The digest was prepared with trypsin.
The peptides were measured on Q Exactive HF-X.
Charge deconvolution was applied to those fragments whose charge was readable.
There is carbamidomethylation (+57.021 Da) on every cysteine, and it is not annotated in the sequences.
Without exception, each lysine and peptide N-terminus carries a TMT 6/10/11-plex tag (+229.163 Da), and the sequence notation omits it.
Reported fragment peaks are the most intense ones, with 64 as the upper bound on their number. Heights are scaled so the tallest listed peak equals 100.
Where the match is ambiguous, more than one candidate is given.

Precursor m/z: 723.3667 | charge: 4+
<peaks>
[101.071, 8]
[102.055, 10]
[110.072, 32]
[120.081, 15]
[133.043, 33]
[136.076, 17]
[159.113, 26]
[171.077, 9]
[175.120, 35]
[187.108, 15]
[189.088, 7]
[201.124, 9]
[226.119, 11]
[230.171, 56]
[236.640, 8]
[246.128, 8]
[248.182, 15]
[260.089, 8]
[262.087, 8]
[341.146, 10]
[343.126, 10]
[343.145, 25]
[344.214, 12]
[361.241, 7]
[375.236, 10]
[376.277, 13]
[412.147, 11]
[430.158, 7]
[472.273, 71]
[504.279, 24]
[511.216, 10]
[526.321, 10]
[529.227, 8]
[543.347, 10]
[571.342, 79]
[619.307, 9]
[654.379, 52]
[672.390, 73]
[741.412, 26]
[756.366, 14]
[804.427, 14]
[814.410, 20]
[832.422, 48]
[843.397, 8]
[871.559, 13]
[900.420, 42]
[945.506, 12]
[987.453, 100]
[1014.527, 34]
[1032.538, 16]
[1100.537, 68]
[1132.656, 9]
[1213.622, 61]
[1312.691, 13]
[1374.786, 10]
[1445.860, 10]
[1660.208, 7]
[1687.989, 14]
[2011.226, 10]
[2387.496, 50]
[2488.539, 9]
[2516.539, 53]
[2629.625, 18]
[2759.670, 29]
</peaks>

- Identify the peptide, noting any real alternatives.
  #1 NQVTCLSVSTDGSVLLSGSHDETVR [secure, 99%]

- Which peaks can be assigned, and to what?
  101.07	immonium Q
102.06	immonium E
110.07	immonium H
133.04	immonium C(cam)
159.11	int. SV-CO
171.08	int. ST-H2O
175.12	y1
187.11	int. SV
189.09	int. ST
201.12	int. VT
230.17	whole tag
260.09	int. DGS
262.09	int. TC
344.21	b1
375.24	y3
472.27	b2
504.28	y4
543.35	a3
571.34	b3
619.31	y5
654.38	b4-H2O
672.39	b4
756.37	y6
804.43	a5
814.41	b5-H2O
832.42	b5
843.40	y7
900.42	y8
945.51	b6
987.45	y9
1014.53	b7-H2O
1032.54	b7
1100.54	y10
1213.62	y11
1312.69	y12

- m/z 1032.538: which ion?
  The signal at m/z 1032.538 is annotated b7: the first 7 residues (NQVTCLS), charge 1+.

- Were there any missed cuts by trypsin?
  Zero missed sites.

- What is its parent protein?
  WD repeat-containing protein 18 (WDR18, Q9BV38), residues 270 to 294.

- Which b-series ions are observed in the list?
  b1, b2, b3, b4, b5, b6 and b7.